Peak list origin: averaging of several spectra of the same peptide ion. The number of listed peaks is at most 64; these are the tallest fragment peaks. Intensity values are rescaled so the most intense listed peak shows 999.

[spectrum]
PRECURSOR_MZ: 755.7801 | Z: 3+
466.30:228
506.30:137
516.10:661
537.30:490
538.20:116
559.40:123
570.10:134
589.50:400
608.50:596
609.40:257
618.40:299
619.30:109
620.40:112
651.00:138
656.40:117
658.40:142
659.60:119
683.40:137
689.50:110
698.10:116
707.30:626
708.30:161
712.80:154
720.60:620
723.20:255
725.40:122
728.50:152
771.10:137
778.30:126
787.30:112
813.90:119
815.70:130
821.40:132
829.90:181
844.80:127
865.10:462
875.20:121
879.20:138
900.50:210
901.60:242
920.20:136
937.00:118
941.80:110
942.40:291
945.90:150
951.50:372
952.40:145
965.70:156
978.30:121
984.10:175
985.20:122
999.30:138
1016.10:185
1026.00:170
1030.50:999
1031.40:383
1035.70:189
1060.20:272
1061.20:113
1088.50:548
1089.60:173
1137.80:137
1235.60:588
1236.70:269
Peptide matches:
- VKVYGEVSLLFPLIVAATFAK (prob. 90%)
Modifications: none
Molecular formula: C111H177N23O27
Monoisotopic mass: 2264.3184 Da
Bond coverage: 8 of 20
Organism: Schizosaccharomyces pombe
Order not fixed by the main ion series: V1-L10, P12-I14, F19-A20
Peak identities: 466.30 -> y4, 516.10 -> y10++, 537.30 -> y5, 538.20 -> y5 iso1, 589.50 -> y11++, 618.40 -> b11++, 707.30 -> y7, 708.30 -> y7 iso1, 829.90 -> b15++, 865.10 -> b16++, 900.50 -> b17++, 951.50 -> b18++, 1030.50 -> y10, 1031.40 -> y10 iso1, 1060.20 -> b20++, 1088.50 -> b10, 1089.60 -> b10 iso1, 1235.60 -> b11, 1236.70 -> b11 iso1

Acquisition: The sample is from Schizosaccharomyces pombe. Ion dissociation was performed by CID. Low-resolution MS/MS; allow 0.5 m/z on fragment masses.